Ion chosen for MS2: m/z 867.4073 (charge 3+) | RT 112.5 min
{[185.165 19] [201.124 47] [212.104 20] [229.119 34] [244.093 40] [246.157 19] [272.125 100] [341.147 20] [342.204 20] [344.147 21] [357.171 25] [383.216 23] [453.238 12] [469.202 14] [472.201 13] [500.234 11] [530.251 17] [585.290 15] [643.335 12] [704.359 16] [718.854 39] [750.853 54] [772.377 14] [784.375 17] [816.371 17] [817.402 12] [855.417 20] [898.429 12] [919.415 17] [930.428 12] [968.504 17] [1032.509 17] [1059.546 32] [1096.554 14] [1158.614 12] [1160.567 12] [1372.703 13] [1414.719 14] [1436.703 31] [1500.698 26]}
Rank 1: GVDLDQLLDMPNEQLM(ox)ELM(ox)HAR
Probability correct: 99%
Next best: none found
Elemental formula: C108H178N30O38S3
Theoretical neutral mass: 2599.2080 Da
Explained intensity: 62%
Precursor neutral mass: 2599.200 Da
Stretches of unproven order: G1-D3, L4-D5, Q6-L7, L8-D9, P11-E13, Q14-L15, A21-R22
Ions assigned:
{[185.165 19] [unassigned] [201.124 47] [unassigned] [212.104 20] [unassigned] [229.119 34] [unassigned] [244.093 40] [unassigned] [246.157 19] [y2] [272.125 100] [b3] [341.147 20] [int(PNE)] [342.204 20] [int(LLD)] [344.147 21] [int(DLD)] [357.171 25] [unassigned] [383.216 23] [y3] [453.238 12] [unassigned] [469.202 14] [int(PNEQ)] [472.201 13] [unassigned] [500.234 11] [b5] [530.251 17] [y4] [585.290 15] [unassigned] [643.335 12] [y5] [704.359 16] [unassigned] [718.854 39] [y12-CH4SO++] [750.853 54] [y12++] [772.377 14] [y6] [784.375 17] [y13-CH4SO++] [816.371 17] [y13++] [817.402 12] [unassigned] [855.417 20] [y7-CH4SO] [898.429 12] [y15-CH4SO++] [919.415 17] [y7] [930.428 12] [y15++] [968.504 17] [y8-CH4SO] [1032.509 17] [unassigned] [1059.546 32] [unassigned] [1096.554 14] [y9-CH4SO] [1158.614 12] [unassigned] [1160.567 12] [y9] [1372.703 13] [unassigned] [1414.719 14] [unassigned] [1436.703 31] [y12-CH4SO] [1500.698 26] [y12]}

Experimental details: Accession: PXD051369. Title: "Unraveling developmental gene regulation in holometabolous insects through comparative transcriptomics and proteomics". Sample organism: Bombyx mori. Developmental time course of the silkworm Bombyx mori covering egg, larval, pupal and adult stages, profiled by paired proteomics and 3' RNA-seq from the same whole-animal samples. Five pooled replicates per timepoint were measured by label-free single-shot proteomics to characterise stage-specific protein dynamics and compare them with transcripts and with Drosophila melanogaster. For digestion, trypsin was used. Instrument used: Orbitrap Exploris 480. Fragmentation used: HCD.